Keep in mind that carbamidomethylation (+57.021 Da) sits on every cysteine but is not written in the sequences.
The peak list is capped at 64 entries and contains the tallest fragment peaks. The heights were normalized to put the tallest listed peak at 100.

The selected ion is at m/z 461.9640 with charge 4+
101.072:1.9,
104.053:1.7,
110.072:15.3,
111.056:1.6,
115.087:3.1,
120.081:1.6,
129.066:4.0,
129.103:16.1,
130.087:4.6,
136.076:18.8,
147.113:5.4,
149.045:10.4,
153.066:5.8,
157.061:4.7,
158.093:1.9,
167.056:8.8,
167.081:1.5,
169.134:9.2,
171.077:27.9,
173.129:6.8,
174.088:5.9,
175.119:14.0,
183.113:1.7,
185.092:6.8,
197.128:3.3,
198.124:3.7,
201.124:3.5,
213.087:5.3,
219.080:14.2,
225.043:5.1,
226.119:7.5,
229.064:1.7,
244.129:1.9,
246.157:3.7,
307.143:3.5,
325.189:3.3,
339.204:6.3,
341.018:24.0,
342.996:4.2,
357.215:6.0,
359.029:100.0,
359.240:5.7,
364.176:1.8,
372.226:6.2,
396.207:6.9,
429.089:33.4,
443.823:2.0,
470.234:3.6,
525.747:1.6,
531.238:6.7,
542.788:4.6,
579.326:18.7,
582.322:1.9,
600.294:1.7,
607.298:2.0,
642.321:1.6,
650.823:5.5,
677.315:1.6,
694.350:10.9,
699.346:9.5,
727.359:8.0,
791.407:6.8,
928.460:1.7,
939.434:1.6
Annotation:
mz,ion
175.119,y1
246.157,y2
359.240,y3
579.326,y5
694.350,y6
791.407,y7
396.207,y7^2
928.460,y8
542.788,y9^2
600.294,y10^2
650.823,y11^2
699.346,y12^2
158.093,y1-NH3
229.064,b2-H2O
219.080,a2
470.234,int. PTDR
607.298,int. PTDRH
104.053,imm(M)
110.072,imm(H)
136.076,imm(Y)
Top hit: DMNSPTDRHPDGYLAR, near certain
Elemental formula: C76H117N25O27S
Theoretical neutral mass: 1843.8271 Da
Intensity explained: 29%
Source protein: SLIT-ROBO Rho GTPase-activating protein 1 (SRGAP1, Q7Z6B7)
Protein positions: 832-847

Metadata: The material is from Homo sapiens. The sample: material: primary fibroblasts; treatment: untreated control; extract: cytoplasmic fraction; method: LC-MS/MS data-dependent, Q Exactive, label-free. Proteins were proteolysed with trypsin. Fragmented using HCD.